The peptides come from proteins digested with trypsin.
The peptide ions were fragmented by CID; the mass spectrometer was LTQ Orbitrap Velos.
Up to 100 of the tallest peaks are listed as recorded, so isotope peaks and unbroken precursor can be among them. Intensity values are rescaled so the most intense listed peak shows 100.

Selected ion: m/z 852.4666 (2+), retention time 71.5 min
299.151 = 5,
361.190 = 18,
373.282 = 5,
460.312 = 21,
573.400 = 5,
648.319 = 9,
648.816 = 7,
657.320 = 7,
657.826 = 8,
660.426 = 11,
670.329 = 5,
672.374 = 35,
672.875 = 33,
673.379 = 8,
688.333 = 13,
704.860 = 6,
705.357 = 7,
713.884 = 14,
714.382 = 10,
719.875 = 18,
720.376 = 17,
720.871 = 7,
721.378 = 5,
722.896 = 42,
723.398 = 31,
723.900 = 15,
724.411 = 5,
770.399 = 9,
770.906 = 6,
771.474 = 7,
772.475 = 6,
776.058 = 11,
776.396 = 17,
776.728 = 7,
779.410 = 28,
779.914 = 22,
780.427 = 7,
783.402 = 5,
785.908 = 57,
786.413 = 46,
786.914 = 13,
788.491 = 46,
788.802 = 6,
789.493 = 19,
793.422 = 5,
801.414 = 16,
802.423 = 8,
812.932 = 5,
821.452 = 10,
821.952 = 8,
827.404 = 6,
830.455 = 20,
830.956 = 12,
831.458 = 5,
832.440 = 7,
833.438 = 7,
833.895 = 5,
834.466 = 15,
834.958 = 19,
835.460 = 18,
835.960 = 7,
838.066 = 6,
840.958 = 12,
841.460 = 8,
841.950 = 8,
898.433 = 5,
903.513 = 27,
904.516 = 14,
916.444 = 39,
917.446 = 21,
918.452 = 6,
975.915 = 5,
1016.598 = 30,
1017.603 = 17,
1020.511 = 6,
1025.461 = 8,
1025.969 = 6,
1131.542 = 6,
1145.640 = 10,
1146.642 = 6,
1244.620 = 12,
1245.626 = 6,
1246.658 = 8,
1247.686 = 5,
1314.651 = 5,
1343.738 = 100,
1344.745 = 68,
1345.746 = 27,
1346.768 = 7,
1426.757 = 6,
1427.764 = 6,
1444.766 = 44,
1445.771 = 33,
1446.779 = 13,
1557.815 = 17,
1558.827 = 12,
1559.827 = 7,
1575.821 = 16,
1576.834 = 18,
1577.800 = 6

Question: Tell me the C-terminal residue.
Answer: K, that is, lysine.

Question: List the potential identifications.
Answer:
1. KMTPTEIDQSISILK: almost certain

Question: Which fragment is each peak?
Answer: b3 = 361.190 | y3 = 373.282 | y4 = 460.312 | y5 = 573.400 | b12-18^2+ = 657.320 | b12-17^2+ = 657.826 | y6 = 660.426 | b6-18 = 670.329 | y12^2+ = 672.374 | y12^2+ 13C = 672.875 | y12^2+ 13C2 = 673.379 | b6 = 688.333 | y13-18^2+ = 713.884 | y13-18^2+ 13C = 714.382 | y13^2+ = 722.896 | y13^2+ 13C = 723.398 | y13^2+ 13C2 = 723.900 | b14-18^2+ = 770.399 | b14-18^2+ 13C = 770.906 | b14^2+ = 779.410 | b14^2+ 13C = 779.914 | b7-18 = 783.402 | y7 = 788.491 | y7 13C = 789.493 | b7 = 801.414 | b7 13C = 802.423 | b8-18 = 898.433 | y8 = 903.513 | y8 13C = 904.516 | b8 = 916.444 | b8 13C = 917.446 | b8 13C2 = 918.452 | y9 = 1016.598 | y9 13C = 1017.603 | b10 = 1131.542 | y10 = 1145.640 | y10 13C = 1146.642 | b11 = 1244.620 | b11 13C = 1245.626 | y12 = 1343.738 | y12 13C = 1344.745 | y12 13C2 = 1345.746 | y13-18 = 1426.757 | y13-18 13C = 1427.764 | y13 = 1444.766 | y13 13C = 1445.771 | y13 13C2 = 1446.779 | b14 = 1557.815 | b14 13C = 1558.827 | b14 13C2 = 1559.827 | y14 = 1575.821 | y14 13C = 1576.834

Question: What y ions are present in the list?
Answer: y3, y4, y5, y6, y7, y8, y9, y10, y12, y13 and y14.

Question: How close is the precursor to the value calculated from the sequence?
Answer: We calculate m/z 852.4660, so the error is +0.7 ppm.

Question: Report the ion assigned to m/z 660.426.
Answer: m/z 660.426 represents y6, namely the last 6 residues (SISILK), charge 1+.

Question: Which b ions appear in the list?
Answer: b3, b6, b7, b8, b10, b11 and b14.